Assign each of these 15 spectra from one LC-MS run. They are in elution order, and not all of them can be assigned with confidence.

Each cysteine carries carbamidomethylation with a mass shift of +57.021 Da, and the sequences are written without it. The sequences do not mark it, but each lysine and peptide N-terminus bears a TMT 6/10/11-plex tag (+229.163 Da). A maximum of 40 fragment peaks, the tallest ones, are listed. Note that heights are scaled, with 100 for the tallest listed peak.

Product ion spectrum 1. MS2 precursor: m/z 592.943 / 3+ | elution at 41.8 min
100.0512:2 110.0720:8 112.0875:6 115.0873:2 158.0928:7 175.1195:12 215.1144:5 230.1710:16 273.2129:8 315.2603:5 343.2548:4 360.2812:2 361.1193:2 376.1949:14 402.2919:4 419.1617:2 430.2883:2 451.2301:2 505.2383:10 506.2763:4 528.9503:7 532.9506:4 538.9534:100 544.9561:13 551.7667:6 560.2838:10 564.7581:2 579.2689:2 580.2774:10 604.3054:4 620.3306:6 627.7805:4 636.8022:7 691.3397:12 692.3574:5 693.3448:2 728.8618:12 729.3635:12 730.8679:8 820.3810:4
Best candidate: LSM[Oxidation]GS[Phospho]RESVEGSGR
P(correct): 98%
Peak assignments:
112.0875 → imm(R-NH3)
158.0928 → y1-NH3
175.1195 → y1
215.1144 → y2-NH3
230.1710 → tag ion
315.2603 → a1
343.2548 → b1
376.1949 → y4
402.2919 → a2
430.2883 → b2
505.2383 → y5
551.7667 → y11-H3PO4^2
560.2838 → p-H3PO4^3
604.3054 → y6
636.8022 → b9^2
691.3397 → y7
820.3810 → y8

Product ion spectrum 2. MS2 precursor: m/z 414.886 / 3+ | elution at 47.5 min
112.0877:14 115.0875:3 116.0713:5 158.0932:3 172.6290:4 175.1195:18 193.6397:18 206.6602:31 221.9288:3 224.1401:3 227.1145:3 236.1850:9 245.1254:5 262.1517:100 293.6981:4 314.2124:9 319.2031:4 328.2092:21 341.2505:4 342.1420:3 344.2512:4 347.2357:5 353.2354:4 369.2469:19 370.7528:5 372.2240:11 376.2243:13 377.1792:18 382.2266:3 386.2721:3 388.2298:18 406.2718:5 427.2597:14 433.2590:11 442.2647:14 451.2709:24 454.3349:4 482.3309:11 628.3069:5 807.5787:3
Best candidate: RISS[Phospho]LDSR
P(correct): 90%
Close rivals: RIS[Phospho]SLDSR - 5%
Peak assignments, taking the likeliest candidate:
112.0877 → imm(R-NH3)
158.0932 → y1-NH3
175.1195 → y1
193.6397 → b1^2
245.1254 → y2-NH3
262.1517 → y2
293.6981 → b3^2
328.2092 → b4-H3PO4^2
377.1792 → y3
382.2266 → p-H3PO4^3
386.2721 → b1
442.2647 → b6-H3PO4^2
482.3309 → b2-NH3

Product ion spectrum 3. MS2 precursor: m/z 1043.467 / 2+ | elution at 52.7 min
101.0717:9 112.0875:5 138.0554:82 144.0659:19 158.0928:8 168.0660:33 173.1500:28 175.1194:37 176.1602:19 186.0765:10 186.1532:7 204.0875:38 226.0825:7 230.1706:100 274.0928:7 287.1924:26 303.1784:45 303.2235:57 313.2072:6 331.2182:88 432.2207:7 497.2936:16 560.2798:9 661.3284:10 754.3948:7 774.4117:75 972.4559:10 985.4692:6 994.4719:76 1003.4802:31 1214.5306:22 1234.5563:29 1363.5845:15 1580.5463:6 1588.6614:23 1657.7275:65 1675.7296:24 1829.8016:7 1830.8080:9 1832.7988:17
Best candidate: TPS[Phospho]QEGCQDLTQEQR
P(correct): 90%
Close rivals: T[Phospho]PSQEGCQDLTQEQR - 5%
Peak assignments, taking the likeliest candidate:
101.0717 → imm(Q)
112.0875 → imm(R-NH3)
158.0928 → y1-NH3
175.1194 → y1
230.1706 → tag ion
303.1784 → y2
303.2235 → a1
331.2182 → b1
432.2207 → y3
497.2936 → b3-H3PO4
560.2798 → y4
661.3284 → y5
754.3948 → b5-H3PO4
774.4117 → y6
994.4719 → p-H3PO4^2
1214.5306 → b9-H3PO4
1234.5563 → y10
1363.5845 → y11
1657.7275 → y14-H3PO4

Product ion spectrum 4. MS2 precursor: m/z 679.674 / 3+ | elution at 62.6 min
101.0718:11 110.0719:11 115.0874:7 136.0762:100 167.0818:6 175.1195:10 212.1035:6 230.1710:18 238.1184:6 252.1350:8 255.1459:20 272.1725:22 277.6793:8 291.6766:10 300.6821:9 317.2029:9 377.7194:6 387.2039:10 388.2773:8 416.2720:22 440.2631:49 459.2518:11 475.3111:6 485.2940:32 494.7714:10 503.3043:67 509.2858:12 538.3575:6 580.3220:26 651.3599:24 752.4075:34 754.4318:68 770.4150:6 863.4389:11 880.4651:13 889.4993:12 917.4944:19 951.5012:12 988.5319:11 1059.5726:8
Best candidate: SVSPPGYAAQTAAS[Phospho]PAPR
P(correct): 99%
Peak assignments:
101.0718 → imm(Q)
136.0762 → imm(Y)
175.1195 → y1
230.1710 → tag ion
252.1350 → internal PPG
255.1459 → y2-NH3
272.1725 → y2
317.2029 → b1
388.2773 → a2
416.2720 → b2
440.2631 → y4
475.3111 → a3
485.2940 → b3-H2O
503.3043 → b3
509.2858 → y5-H3PO4
580.3220 → y6-H3PO4
651.3599 → y7-H3PO4
752.4075 → y8-H3PO4
754.4318 → b6
880.4651 → y9-H3PO4
889.4993 → a7
917.4944 → b7
951.5012 → y10-H3PO4
988.5319 → b8
1059.5726 → b9

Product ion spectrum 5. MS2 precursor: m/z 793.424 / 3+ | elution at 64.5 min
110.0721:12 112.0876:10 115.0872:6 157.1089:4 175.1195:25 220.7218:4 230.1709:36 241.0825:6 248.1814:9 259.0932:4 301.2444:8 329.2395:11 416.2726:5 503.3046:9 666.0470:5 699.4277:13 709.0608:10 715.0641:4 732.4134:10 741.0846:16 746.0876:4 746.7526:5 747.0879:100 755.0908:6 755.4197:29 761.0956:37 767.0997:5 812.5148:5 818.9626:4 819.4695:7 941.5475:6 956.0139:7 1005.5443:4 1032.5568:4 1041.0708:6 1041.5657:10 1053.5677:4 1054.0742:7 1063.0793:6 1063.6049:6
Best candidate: VSSPVLETVQQRT[Phospho]PSRER
P(correct): 50%
Close rivals: VSSPVLETVQQRTPS[Phospho]RER - 25%; VSSPVLET[Phospho]VQQRTPSRER - 10%
Peak assignments, taking the likeliest candidate:
112.0876 → imm(R-NH3)
157.1089 → y1-H2O
175.1195 → y1
230.1709 → tag ion
301.2444 → a1
329.2395 → b1
416.2726 → b2
503.3046 → b3
699.4277 → b5
812.5148 → b6
818.9626 → b13-H3PO4^2
819.4695 → b13-H3PO4^2+i
941.5475 → b7

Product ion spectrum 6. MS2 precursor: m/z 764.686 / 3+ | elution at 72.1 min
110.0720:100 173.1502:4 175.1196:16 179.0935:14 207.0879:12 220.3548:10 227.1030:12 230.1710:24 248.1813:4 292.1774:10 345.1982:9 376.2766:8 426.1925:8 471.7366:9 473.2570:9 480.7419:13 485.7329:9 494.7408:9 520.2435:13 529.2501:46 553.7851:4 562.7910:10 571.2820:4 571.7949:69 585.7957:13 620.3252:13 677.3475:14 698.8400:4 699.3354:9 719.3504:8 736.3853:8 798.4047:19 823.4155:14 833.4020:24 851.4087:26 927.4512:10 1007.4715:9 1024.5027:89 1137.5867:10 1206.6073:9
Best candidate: DQFGSSHS[Phospho]LPEVQQHMR
P(correct): 98%
Peak assignments:
110.0720 → imm(H)
175.1196 → y1
227.1030 → internal PE
230.1710 → tag ion
345.1982 → b1
426.1925 → y3-NH3
473.2570 → b2
485.7329 → b7-H2O^2
494.7408 → b7^2
529.2501 → b8-H3PO4^2
571.2820 → y4
585.7957 → b9-H3PO4^2
620.3252 → b3
677.3475 → b4
698.8400 → b11-H3PO4^2
699.3354 → y5
719.3504 → internal PEVQQH
798.4047 → y6
823.4155 → a6
833.4020 → b6-H2O
851.4087 → b6
927.4512 → y7
1007.4715 → y8-NH3
1024.5027 → y8
1137.5867 → y9
1206.6073 → y10-H3PO4

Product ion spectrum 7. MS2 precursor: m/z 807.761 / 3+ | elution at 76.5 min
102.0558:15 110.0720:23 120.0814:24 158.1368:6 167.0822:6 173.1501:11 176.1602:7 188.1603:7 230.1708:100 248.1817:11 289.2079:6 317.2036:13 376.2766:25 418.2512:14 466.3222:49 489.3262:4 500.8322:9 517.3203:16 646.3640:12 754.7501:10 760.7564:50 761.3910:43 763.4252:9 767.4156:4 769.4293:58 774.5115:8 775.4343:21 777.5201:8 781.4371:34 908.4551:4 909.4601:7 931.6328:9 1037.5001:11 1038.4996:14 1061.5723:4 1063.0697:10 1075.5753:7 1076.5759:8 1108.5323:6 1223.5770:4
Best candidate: STVEDFEANTS[Phospho]PTKK
P(correct): 98%
Peak assignments:
102.0558 → imm(E)
120.0814 → imm(F)
230.1708 → tag ion
289.2079 → a1
317.2036 → b1
376.2766 → y1
418.2512 → b2
466.3222 → y4^2
489.3262 → a3
500.8322 → y5-H3PO4^2
517.3203 → b3
646.3640 → b4
761.3910 → b5
908.4551 → b6
931.6328 → y4
1037.5001 → b7
1038.4996 → b7+i
1108.5323 → b8

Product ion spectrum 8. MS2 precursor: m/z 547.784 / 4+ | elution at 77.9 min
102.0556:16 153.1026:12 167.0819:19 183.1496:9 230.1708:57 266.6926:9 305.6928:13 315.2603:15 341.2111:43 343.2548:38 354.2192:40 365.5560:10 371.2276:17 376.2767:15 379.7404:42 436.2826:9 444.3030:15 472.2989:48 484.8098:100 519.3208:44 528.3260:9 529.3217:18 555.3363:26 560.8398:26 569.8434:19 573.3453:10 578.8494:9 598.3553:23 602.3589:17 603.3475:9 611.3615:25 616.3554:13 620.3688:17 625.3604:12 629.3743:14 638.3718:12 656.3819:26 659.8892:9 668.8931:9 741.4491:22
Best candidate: LETT[Phospho]PTTS[Phospho]PLPERK
P(correct): 65%
Close rivals: LETT[Phospho]PT[Phospho]TSPLPERK - 15%; LETT[Phospho]PTT[Phospho]SPLPERK - 15%
Peak assignments, taking the likeliest candidate:
102.0556 → imm(E)
230.1708 → tag ion
266.6926 → y2^2
315.2603 → a1
343.2548 → b1
371.2276 → y4-NH3^2
376.2767 → y1
379.7404 → y4^2
436.2826 → y5^2
444.3030 → a2
472.2989 → b2
484.8098 → y6^2
519.3208 → y7-H3PO4^2
555.3363 → b3-H2O
569.8434 → y8-H3PO4^2
573.3453 → b3
620.3688 → y9-H3PO4^2
656.3819 → b4-H3PO4
668.8931 → y10-H3PO4^2
741.4491 → y4-NH3

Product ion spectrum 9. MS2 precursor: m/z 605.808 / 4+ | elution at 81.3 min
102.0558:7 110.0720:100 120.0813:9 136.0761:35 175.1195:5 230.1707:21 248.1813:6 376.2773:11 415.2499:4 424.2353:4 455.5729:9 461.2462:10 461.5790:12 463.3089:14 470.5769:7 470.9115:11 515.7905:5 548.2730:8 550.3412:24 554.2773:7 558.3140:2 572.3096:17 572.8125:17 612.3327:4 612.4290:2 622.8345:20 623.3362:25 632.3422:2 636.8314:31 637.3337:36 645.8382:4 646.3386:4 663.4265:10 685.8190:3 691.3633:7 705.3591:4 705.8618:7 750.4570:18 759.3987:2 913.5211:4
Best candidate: NREFALS[Phospho]NEHYSLSSK
P(correct): 99%
Peak assignments:
102.0558 → imm(E)
110.0720 → imm(H)
120.0813 → imm(F)
136.0761 → imm(Y)
230.1707 → tag ion
376.2773 → y1
424.2353 → b5^2
463.3089 → y2
550.3412 → y3
572.3096 → b8-H3PO4^2
572.8125 → b8-H3PO4^2+i
612.3327 → b3-NH3
636.8314 → b9-H3PO4^2
637.3337 → b9-H3PO4^2+i
663.4265 → y4
685.8190 → b9^2
705.3591 → b10-H3PO4^2
705.8618 → b10-H3PO4^2+i
750.4570 → y5
759.3987 → b4-NH3
913.5211 → y6

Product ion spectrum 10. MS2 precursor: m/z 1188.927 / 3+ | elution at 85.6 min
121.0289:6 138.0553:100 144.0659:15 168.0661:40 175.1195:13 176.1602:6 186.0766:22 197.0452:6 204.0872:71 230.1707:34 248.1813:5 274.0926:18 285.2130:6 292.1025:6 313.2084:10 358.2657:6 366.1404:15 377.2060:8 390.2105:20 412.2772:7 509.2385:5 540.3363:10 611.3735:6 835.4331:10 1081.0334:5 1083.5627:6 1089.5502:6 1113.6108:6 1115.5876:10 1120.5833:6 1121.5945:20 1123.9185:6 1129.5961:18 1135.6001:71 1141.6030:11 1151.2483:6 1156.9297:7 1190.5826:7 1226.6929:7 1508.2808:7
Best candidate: M[Oxidation]VQASSQSLLPPAQDRPRS[Phospho]PVPSAFSDQSR
P(correct): 30%
Close rivals: M[Oxidation]VQAS[Phospho]SQSLLPPAQDRPRSPVPSAFSDQSR - 10%; M[Oxidation]VQASS[Phospho]QSLLPPAQDRPRSPVPSAFSDQSR - 10%; M[Oxidation]VQASSQS[Phospho]LLPPAQDRPRSPVPSAFSDQSR - 5%
Peak assignments, taking the likeliest candidate:
175.1195 → y1
230.1707 → tag ion
377.2060 → b1
390.2105 → y3
412.2772 → b2-CH4SO
540.3363 → b3-CH4SO
611.3735 → b4-CH4SO
1113.6108 → b9-CH4SO
1190.5826 → y11
1226.6929 → b10-CH4SO

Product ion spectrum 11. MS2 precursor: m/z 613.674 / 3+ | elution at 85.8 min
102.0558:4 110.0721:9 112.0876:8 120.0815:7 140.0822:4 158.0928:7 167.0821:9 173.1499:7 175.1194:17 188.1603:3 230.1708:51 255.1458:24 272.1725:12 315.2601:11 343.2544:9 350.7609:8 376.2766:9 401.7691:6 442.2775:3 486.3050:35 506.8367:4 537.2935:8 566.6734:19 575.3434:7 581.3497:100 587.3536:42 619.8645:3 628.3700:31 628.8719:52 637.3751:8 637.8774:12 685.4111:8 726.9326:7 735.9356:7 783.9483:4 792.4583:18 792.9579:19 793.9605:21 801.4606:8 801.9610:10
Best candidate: LKIS[Phospho]EEDLTPR
P(correct): 98%
Peak assignments:
102.0558 → imm(E)
112.0876 → imm(R-NH3)
158.0928 → y1-NH3
175.1194 → y1
230.1708 → tag ion
255.1458 → y2-NH3
272.1725 → y2
315.2601 → a1
343.2544 → b1
350.7609 → b2^2
486.3050 → y4
628.3700 → b7-H3PO4^2

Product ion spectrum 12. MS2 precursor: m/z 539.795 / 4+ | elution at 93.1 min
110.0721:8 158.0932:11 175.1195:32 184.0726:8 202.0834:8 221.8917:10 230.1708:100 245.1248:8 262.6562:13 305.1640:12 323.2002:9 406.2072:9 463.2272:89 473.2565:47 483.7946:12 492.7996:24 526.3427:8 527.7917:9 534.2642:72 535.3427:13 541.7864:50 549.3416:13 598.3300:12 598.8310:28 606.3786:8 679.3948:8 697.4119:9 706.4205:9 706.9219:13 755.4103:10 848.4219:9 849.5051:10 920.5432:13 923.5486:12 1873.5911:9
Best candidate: SSS[Phospho]PGKLLGSGLAGGSSR
P(correct): 60%
Close rivals: SS[Phospho]SPGKLLGSGLAGGSSR - 25%; S[Phospho]SSPGKLLGSGLAGGSSR - 10%
Peak assignments, taking the likeliest candidate:
158.0932 → y1-NH3
175.1195 → y1
184.0726 → internal GSG-H2O
202.0834 → internal GSG
230.1708 → tag ion
245.1248 → y2-NH3
406.2072 → y4
463.2272 → y5
473.2565 → b3-H3PO4
492.7996 → b6-H3PO4^2
534.2642 → y6
541.7864 → b6^2
549.3416 → b7-H3PO4^2
598.3300 → b7^2
706.4205 → b11-H3PO4^2
706.9219 → b11-H3PO4^2+i
755.4103 → b11^2
848.4219 → y10

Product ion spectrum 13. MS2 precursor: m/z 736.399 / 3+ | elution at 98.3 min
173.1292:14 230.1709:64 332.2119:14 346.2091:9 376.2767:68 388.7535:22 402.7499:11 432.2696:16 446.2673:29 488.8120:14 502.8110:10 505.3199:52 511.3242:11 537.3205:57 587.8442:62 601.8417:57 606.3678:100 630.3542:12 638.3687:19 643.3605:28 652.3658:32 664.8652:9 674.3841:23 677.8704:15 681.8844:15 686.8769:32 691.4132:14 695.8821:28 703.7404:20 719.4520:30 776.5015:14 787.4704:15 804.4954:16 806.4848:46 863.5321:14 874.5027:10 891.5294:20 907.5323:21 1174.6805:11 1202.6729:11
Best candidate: RYAALSLS[Phospho]ETSLTEK
P(correct): 99%
Peak assignments:
230.1709 → tag ion
346.2091 → b4^2
376.2767 → y1
402.7499 → b5^2
446.2673 → b6^2
502.8110 → b7^2
505.3199 → y2
537.3205 → b8-H3PO4^2
601.8417 → b9-H3PO4^2
606.3678 → y3
652.3658 → b10-H3PO4^2
674.3841 → b4-NH3
691.4132 → b4
695.8821 → b11-H3PO4^2
703.7404 → p-H3PO4^3
719.4520 → y4
776.5015 → a5
787.4704 → b5-NH3
804.4954 → b5
806.4848 → y5
863.5321 → a6
874.5027 → b6-NH3
891.5294 → b6
907.5323 → y6
1202.6729 → b9-H3PO4

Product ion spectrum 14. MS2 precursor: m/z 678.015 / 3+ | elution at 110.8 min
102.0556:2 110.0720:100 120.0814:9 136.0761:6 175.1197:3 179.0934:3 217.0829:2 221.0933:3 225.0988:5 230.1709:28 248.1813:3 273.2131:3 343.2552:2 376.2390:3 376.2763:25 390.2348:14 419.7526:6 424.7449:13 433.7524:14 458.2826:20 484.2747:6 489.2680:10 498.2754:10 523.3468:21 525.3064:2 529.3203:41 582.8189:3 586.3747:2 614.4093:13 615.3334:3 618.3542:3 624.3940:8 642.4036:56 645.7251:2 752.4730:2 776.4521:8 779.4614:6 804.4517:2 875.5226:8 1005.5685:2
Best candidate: LDAIHS[Phospho]EVSM[Oxidation]TFK
P(correct): 55%
Close rivals: LDAIHSEVS[Phospho]M[Oxidation]TFK - 45%
Peak assignments, taking the likeliest candidate:
102.0556 → imm(E)
110.0720 → imm(H)
120.0814 → imm(F)
230.1709 → tag ion
343.2552 → b1
376.2763 → y1
390.2348 → b5^2
424.7449 → b6-H3PO4^2
458.2826 → b2
489.2680 → b7-H3PO4^2
523.3468 → y2
529.3203 → b3
614.4093 → a4
624.3940 → y3
642.4036 → b4
779.4614 → b5

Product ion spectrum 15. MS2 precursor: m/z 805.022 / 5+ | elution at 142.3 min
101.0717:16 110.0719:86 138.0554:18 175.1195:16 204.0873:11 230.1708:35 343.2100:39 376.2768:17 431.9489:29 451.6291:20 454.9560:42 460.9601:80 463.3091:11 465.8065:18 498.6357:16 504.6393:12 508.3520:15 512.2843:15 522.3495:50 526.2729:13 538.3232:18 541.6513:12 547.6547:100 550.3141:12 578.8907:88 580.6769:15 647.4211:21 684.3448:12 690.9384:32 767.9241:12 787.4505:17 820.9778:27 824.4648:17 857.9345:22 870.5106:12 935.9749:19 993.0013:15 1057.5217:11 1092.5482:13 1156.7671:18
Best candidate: KLETLLHSMEVAQNGVAKEEGTGESAGGS[Phospho]PAR
P(correct): 90%
Peak assignments:
101.0717 → imm(Q)
110.0719 → imm(H)
175.1195 → y1
230.1708 → tag ion
343.2100 → y3
431.9489 → b7^3
460.9601 → b8^3
465.8065 → b4^2
504.6393 → b9^3
522.3495 → b5^2
526.2729 → y6-H3PO4
547.6547 → b10^3
578.8907 → b6^2
580.6769 → b11^3
647.4211 → b7^2
684.3448 → y8-H3PO4
690.9384 → b8^2
820.9778 → b10^2
857.9345 → y16-H3PO4^2
870.5106 → b11^2
935.9749 → y18-H3PO4^2
993.0013 → y19-H3PO4^2
1092.5482 → y21-H3PO4^2
1156.7671 → b6

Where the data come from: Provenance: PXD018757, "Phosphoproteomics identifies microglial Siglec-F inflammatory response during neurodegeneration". Species sampled: Mus musculus. The sample: method: TMT labelled, phosphopeptide enrichment, LC-MS/MS. Digestion enzyme: trypsin. Dissociation method: HCD.